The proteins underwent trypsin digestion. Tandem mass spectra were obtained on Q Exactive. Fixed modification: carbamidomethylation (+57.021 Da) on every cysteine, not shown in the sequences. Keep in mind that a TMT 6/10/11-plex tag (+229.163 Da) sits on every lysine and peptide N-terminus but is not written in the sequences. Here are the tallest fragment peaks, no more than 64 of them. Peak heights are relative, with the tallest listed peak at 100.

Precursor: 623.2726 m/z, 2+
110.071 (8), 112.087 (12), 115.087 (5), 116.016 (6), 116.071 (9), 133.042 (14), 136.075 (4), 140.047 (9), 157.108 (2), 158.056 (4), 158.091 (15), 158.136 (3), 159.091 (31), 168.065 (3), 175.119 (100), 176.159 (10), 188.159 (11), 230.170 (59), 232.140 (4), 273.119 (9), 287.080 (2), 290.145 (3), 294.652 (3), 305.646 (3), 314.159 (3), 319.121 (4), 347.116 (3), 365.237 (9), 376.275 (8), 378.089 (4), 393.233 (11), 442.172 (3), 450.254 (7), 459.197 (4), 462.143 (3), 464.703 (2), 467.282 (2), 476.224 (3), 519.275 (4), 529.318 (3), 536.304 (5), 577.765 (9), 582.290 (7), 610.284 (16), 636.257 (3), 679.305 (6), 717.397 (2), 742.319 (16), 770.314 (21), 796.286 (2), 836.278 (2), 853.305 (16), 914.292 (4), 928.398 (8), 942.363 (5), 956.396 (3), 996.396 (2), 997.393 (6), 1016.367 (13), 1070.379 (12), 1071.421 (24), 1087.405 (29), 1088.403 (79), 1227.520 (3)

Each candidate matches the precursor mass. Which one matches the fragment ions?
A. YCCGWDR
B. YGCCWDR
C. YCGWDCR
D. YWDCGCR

Option B: YGCCWDR. Totals of matched b and y ions: 8 for A, 12 for B, 6 for C and 4 for D.

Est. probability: 99%
Assigned peaks:
175.119: y1
290.145: y2
476.224: y3
636.257: y4
796.286: y5
853.305: y6
393.233: b1
450.254: b2
610.284: b3
770.314: b4
956.396: b5
1071.421: b6
157.108: y1-H2O
158.091: y1-NH3
273.119: y2-NH3
459.197: y3-NH3
836.278: y6-NH3
365.237: a1
582.290: a3
742.319: a4
928.398: a5
319.121: int CW-CO
347.116: int CW
378.089: int GCC
462.143: int CWD
112.087: imm(R-NH3)
133.042: imm(C(cam))
136.075: imm(Y)
159.091: imm(W)
230.170: tag ion